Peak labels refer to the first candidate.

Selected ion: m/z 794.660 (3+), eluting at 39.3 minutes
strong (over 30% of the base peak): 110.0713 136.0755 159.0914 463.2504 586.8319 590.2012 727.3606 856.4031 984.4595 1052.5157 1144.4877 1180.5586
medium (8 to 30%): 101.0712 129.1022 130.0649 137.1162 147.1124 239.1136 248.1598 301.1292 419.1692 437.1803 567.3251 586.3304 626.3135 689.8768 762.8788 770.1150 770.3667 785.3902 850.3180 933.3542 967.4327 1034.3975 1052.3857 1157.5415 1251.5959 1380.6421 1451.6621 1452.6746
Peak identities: 147.1124 -> y1 +K, 248.1598 -> y2 +T, 463.2504 -> y4 +SQ, 626.3135 -> y5 +Y, 727.3606 -> y6 +T, 856.4031 -> y7 +E, 984.4595 -> y8 +Q, 1144.4877 -> y9 +C[Carbamidomethyl], 301.1292 -> b2 +HY, 590.2012 -> b4 +C[Carbamidomethyl]E, 850.3180 -> b6 +PY, 129.1022 -> y1-H2O, 967.4327 -> y8-NH3, 933.3542 -> b7-H2O, 1034.3975 -> b8-H2O, 101.0712 -> imm(Q), 110.0713 -> imm(H), 136.0755 -> imm(Y), 159.0914 -> imm(W)
Peptide call: HYC[Carbamidomethyl]EPYTTWC[Carbamidomethyl]QETYSQTK (confidence 99%)
PTMs: carbamidomethylation on C3 and carbamidomethylation on C10
Formula: C104H144N26O35S2
Monoisotopic mass: 2380.9729 Da
Observed mass: 2380.958 Da

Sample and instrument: Sample source (organism): Homo sapiens. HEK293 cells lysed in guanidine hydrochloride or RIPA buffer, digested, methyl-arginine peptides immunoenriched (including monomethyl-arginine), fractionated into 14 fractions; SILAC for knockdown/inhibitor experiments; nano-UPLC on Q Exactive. Cleaved with trypsin. Fragmentation = HCD.